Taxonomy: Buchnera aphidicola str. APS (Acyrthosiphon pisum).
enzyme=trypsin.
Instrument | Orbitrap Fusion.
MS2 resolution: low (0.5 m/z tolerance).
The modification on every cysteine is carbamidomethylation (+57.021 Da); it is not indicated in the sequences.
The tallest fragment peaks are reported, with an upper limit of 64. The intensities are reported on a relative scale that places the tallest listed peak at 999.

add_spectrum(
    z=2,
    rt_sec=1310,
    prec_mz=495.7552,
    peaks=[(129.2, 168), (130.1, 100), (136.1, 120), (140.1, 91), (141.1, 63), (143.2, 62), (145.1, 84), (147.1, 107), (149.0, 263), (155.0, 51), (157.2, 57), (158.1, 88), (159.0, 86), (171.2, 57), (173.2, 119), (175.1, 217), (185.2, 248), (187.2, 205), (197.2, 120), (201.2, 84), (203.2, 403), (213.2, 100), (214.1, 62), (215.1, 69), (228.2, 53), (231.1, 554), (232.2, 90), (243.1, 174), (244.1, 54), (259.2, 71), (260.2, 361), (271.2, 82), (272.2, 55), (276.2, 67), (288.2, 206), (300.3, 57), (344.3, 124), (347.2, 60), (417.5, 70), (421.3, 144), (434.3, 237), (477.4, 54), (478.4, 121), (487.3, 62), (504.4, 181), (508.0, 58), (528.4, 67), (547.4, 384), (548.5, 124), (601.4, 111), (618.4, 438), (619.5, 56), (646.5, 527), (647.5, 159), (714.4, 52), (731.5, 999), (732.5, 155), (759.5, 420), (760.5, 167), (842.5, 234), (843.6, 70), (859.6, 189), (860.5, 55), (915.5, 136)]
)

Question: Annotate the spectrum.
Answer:
175.1  y1
288.2  y2
417.5  y3
504.4  y4
618.4  y5
731.5  y6
859.6  y7
260.2  b2
157.2  y1-H2O
158.1  y1-NH3
271.2  y2-NH3
601.4  y5-NH3
714.4  y6-NH3
842.5  y7-NH3
243.1  b2-NH3
619.5  y5 iso1
732.5  y6 iso1
843.6  y7-NH3 iso1
860.5  y7 iso1

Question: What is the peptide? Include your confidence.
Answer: MQLNSELR
Confidence: 99%

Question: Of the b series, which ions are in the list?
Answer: b2.

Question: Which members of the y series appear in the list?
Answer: y1, y2, y3, y4, y5, y6 and y7.

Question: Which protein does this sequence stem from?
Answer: ATP-dependent protease ATPase subunit HslU (hslU, P57116), residues 38 to 45.